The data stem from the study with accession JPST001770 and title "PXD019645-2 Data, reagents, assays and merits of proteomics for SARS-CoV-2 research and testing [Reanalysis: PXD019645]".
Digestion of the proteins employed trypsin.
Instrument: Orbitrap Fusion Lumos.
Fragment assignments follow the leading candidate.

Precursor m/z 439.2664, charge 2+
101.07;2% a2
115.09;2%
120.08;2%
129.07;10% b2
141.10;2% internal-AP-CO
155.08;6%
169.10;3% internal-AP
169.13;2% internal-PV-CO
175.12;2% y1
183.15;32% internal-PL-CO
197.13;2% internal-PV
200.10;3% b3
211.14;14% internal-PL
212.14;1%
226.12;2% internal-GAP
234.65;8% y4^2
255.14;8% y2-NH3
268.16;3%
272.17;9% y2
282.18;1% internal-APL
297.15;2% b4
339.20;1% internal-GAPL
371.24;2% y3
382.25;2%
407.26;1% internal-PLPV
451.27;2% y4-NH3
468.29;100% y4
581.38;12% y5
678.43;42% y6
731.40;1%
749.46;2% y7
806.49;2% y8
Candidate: AGAPLPVPR - very strong
Modifications: none
Formula: C40H68N12O10
Intensity explained: 94%
Neutral mass: 876.518 Da